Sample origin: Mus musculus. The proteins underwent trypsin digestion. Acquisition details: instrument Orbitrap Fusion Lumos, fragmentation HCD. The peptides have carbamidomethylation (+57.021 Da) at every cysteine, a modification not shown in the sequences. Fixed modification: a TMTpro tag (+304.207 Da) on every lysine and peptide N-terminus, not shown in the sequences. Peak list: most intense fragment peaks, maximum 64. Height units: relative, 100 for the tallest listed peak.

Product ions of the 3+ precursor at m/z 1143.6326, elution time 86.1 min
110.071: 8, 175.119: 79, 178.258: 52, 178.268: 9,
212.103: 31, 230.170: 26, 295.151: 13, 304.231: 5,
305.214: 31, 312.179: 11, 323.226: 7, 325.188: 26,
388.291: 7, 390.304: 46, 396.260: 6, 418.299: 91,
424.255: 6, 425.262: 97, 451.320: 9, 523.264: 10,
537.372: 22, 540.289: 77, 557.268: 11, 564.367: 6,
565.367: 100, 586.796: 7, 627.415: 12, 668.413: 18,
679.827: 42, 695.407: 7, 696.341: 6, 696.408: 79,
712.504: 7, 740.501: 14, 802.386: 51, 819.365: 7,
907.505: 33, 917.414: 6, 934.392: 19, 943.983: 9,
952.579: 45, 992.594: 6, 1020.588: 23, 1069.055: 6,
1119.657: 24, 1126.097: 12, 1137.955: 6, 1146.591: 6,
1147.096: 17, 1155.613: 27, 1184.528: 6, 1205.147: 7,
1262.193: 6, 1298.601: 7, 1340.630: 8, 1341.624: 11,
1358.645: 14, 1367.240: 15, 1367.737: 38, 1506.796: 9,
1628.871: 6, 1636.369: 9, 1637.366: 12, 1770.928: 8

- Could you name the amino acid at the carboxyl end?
  R, that is, arginine.

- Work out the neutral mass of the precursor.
  By the relation M = (m/z − 1.00728) × 3, M is 3427.876 Da.

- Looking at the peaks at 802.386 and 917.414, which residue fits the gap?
  Observed 115.028, residue mass 115.027, matched to aspartate (D).

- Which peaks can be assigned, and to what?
  y1 175.12 | y2 312.18 | y3 425.26 | y4 540.29 | y6 802.39 | y7 917.41 | y9++ 586.80 | y11 1358.65 | y11++ 679.83 | y17++ 1155.61 | y18++ 1205.15 | y21++ 1367.24 | b1 418.30 | b2 565.37 | b3 696.41 | b5 907.51 | b6 1020.59 | b7 1119.66 | y2-NH3 295.15 | y4-NH3 523.26 | y11-H2O 1340.63 | y11-NH3 1341.62 | y17-NH3++ 1147.10 | a1 390.30 | a2 537.37 | a3 668.41 | a6 992.59 | parent-NH3+++ 1137.96 | int(PN) 212.10 | int(PNL) 325.19 | int(PNLV) 424.26 | int(PPK) 627.42 | int(PPKI) 740.50 | int(PPKIPD) 952.58 | Imm-H 110.07 | tag ion 305.21 | y21++ M+1 1367.74

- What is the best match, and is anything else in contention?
  #1 LFMPNLVPPKIPDGERVDFDDIHR 99%

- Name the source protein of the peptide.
  Troponin T, cardiac muscle (Tnnt2, P50752), residues 82 to 105.

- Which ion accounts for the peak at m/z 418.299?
  m/z: 418.299 | Ion: b1 | Description: the first residue (L), charge 1+

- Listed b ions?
  b1, b2, b3, b5, b6 and b7.

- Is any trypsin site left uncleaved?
  2; cleavage was missed after K10 and R16.